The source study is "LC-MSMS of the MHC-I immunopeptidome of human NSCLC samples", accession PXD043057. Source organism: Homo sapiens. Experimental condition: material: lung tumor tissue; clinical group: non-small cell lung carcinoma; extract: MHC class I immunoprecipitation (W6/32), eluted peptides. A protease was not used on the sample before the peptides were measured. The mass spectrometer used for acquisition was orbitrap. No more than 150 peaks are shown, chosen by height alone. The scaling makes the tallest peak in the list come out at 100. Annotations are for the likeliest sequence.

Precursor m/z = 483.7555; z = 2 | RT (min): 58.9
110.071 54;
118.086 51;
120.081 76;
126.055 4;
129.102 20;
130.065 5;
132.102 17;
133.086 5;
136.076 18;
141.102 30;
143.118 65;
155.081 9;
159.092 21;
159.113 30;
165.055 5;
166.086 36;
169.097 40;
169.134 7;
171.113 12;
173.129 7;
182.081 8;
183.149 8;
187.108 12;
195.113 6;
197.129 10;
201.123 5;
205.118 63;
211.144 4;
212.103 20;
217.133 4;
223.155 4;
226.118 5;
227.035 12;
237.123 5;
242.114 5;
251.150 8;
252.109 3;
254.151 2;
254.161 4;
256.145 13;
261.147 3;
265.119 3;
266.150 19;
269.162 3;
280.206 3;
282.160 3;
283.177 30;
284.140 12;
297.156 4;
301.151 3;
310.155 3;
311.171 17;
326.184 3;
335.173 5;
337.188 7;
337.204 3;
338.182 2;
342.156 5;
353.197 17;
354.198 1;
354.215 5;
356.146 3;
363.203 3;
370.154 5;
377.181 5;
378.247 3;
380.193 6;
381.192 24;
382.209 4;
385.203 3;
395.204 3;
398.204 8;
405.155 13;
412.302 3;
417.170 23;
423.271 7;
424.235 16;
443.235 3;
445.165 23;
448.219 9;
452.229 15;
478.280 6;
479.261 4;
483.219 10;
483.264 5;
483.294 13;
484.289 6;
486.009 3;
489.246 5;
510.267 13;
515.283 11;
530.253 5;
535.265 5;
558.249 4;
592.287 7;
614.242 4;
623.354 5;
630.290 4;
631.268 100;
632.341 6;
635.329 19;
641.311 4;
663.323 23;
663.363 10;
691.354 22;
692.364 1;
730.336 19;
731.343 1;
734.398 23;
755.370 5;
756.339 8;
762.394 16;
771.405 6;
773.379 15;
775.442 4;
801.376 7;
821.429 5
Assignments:
118.086 y1 +V
205.118 y2 +S
515.283 y6
169.097 b2 +AP
266.150 b3 +P
452.229 b4 +W
663.323 b7 +PGG
762.394 b8 +V
187.108 y2-H2O
141.102 a2
424.235 a4
635.329 a7
734.398 a8
212.103 internal PGG
301.151 internal GGVS
311.171 internal PGGV
381.192 internal PPW
398.204 internal PGGVS
535.265 internal PPWPG
592.287 internal PPWPGG
159.092 W immonium
Peptide: APPWPGGVSV (confidence 99%)
Modified residues: none | Chemical formula: C46H67N11O12 | Explained intensity: 31% | Cleavages seen: 6 of 9 | Protein match: Rab-like protein 6 (RABL6, Q3YEC7) | Measured neutral mass: 965.496 Da | Residues the ladder does not order: A1-P2, P5-G7